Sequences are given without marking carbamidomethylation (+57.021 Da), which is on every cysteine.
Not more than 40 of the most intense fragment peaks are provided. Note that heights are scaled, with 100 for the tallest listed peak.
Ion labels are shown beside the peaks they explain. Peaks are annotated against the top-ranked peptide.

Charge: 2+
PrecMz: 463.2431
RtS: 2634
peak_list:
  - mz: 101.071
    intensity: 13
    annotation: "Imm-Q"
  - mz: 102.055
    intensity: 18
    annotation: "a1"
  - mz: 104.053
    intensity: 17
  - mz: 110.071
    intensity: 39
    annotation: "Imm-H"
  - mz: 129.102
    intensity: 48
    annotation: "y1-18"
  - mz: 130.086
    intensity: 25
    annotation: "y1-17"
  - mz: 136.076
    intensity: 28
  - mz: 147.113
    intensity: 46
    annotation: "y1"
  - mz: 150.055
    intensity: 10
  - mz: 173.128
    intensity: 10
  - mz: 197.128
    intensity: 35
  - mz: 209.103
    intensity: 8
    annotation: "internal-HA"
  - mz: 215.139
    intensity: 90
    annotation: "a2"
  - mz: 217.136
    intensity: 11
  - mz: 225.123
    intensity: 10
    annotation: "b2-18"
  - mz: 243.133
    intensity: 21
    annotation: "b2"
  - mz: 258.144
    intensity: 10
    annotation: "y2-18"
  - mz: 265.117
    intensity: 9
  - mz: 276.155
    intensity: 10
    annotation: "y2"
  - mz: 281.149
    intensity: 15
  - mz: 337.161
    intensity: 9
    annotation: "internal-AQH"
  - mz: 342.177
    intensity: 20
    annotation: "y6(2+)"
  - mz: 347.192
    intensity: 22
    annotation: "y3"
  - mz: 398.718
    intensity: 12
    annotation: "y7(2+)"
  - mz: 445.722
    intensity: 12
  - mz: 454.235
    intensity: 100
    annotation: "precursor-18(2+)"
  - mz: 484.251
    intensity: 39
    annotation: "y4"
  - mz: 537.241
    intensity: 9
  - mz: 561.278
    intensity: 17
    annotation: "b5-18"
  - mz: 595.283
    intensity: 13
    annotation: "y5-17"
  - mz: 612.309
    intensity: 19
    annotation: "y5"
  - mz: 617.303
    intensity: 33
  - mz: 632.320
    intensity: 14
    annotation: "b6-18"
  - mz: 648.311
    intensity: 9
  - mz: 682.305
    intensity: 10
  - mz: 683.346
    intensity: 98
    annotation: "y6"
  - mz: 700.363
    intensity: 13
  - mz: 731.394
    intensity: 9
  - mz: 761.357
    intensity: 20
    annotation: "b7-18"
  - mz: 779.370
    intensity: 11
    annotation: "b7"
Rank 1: ELAQHAEK, 0.99
Formula: C39H64N12O14 | Calculated mass: 924.4665 Da | Intensity explained: 76% | Bond coverage: 7 of 7 | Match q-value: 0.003 | Order not shown by the fragments: none

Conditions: The enzyme used for digestion was trypsin. Run on Orbitrap Exploris 480, fragmented with HCD.